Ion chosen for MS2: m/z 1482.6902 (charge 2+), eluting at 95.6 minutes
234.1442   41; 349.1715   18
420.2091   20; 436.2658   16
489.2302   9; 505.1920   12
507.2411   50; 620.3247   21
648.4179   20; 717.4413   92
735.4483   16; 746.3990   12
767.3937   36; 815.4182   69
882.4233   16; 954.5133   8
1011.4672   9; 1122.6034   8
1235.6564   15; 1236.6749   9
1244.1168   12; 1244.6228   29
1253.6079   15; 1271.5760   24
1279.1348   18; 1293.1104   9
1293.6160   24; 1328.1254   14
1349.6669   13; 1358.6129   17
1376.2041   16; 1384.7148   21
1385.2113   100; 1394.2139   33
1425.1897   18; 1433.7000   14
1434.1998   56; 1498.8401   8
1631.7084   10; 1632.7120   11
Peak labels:
- y2, 234.1442
- y3, 349.1715
- y4, 420.2091
- y5-H2O, 489.2302
- internal PYED, 505.1920
- y5, 507.2411
- y6, 620.3247
- b6-H3PO4, 648.4179
- b6, 746.3990
- y7, 767.3937
- b7-H3PO4, 815.4182
- y8, 882.4233
- y9, 1011.4672
- b10-H3PO4, 1122.6034
- y23-H3PO4++, 1244.1168
- y23-H3PO4++ isotope, 1244.6228
- y11, 1271.5760
- y23++, 1293.1104
- y23++ isotope, 1293.6160
- y12, 1358.6129
- parent-H3PO4++, 1433.7000
- y15, 1631.7084
- y15 isotope, 1632.7120
Top hit: VLS(+79.97)PLRS(+79.97)PPLLGSESPYEDFLSADSK
Probability: 98%
Mods: phosphorylation on S3 and phosphorylation on S7
Molecular formula: C126H200N30O48P2
Mass error: +1.8 ppm
Matched intensity: 51%
Bond coverage: 13 of 25
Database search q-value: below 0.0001
Protein: Microtubule-associated protein 1B (Map1b, P14873)
Organism: Mus musculus
Residues the ladder does not order: V1-S3, P4-R6, S7-L11, G12-E14, P16-Y17, S25-K26

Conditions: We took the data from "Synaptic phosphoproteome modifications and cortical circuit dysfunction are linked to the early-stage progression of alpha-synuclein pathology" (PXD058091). This sample is of Mus musculus origin. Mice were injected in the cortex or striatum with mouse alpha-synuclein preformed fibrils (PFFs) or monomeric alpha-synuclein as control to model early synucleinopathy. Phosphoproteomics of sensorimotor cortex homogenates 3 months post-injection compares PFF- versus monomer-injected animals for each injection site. Recorded for this sample: strain: C57; material: sensorimotor cortex homogenate; treatment: alpha-synuclein preformed fibrils; time: 3 months post-injection; extract: phosphopeptide enrichment (PolyMAC). Protein cleavage by trypsin. The peptide ions were fragmented by HCD; the mass spectrometer was Orbitrap Fusion Lumos.